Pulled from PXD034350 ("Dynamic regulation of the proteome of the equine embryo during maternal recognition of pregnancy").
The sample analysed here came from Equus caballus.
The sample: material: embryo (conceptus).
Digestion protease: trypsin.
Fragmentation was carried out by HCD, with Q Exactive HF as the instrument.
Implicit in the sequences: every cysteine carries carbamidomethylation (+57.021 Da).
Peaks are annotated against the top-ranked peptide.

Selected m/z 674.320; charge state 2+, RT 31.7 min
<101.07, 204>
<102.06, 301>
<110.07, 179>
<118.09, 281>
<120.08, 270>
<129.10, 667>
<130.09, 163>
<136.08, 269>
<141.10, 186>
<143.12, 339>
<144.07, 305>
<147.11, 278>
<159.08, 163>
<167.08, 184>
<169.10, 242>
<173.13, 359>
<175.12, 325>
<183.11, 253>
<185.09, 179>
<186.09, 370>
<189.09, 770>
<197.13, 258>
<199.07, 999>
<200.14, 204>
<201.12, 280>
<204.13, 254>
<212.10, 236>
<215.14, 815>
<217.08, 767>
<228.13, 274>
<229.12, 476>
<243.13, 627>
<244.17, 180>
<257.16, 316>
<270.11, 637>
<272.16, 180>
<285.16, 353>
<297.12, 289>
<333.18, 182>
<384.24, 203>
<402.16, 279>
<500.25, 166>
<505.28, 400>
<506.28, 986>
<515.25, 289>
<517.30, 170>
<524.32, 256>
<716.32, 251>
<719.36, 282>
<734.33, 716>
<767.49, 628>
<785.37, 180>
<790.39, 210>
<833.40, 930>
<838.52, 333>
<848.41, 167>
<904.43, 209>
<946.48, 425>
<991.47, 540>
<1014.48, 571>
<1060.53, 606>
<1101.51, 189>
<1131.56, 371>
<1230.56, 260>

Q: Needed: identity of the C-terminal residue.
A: Valine, V.

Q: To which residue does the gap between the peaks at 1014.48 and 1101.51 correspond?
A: Difference 87.03, in line with serine (S) (residue mass 87.03).

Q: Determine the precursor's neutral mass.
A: 1346.625 Da, i.e. (m/z − 1.00728) × 2.

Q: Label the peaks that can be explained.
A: b2-H2O (199.07) | y7 (833.40) | a2 (189.09) | b2 (217.08) | y6 (734.33) | b3-H2O (270.11) | y9 (1060.53) | b9 (1014.48) | y2-H2O (229.12) | y8 (946.48) | y10 (1131.56) | Imm-E (102.06) | b5 (515.25) | y1 (118.09) | b4 (402.16) | b11 (1230.56) | y6-H2O (716.32) | b10 (1101.51) | int(VRED) (500.25)

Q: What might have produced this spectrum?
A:
#1 DTANLVREDSEV - high, 99%

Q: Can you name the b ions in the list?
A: b2, b4, b5, b9, b10 and b11.

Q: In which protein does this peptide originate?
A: Low-density lipoprotein receptor-related protein 2 (LRP2, F6ZGI6), residues 4651 to 4662.